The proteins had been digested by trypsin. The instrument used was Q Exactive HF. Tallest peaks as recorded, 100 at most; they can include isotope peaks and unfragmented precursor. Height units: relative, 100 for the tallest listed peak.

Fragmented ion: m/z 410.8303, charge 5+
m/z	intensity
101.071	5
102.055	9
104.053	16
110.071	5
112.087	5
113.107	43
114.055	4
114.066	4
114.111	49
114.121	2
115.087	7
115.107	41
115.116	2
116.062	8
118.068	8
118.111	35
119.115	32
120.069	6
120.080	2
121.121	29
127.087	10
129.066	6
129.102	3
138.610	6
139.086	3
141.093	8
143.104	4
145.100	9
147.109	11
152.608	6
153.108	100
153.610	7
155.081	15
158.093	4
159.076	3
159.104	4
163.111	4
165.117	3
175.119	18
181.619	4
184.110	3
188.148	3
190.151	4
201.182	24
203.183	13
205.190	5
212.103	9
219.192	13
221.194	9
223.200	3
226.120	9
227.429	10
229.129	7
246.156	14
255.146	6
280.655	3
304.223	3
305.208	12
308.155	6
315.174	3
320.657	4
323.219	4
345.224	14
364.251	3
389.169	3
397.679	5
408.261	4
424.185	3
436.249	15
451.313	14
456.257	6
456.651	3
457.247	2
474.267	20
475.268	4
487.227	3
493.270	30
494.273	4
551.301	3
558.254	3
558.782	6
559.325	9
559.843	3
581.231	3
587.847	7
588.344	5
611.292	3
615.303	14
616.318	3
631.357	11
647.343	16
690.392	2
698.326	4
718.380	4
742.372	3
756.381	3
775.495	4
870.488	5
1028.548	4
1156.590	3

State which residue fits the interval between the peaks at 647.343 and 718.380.
The spacing comes out at 71.037. That corresponds to alanine (A), residue mass 71.037.

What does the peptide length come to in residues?
The peptide has 15 residues.

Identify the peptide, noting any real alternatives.
  (+304.21)-MGPGAASGGERPNLK(+304.21), very high, 99%

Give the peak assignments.
  114.11 tag reporter
  113.11 tag reporter
  115.11 tag reporter
  118.11 tag reporter
  119.12 tag reporter
  493.27 b2+
  121.12 tag reporter
  647.34 b4+
  104.05 M immonium
  436.25 b1+
  451.31 y1+
  305.21 intact tag
  631.36 y9++
  102.06 E immonium
  559.33 y7++
  587.85 y8++
  588.34 y8++ isotope
  112.09 R-NH3 immonium
  718.38 b5+
  775.50 y4+
  494.27 b2+ isotope
  114.12 tag reporter
  115.12 tag reporter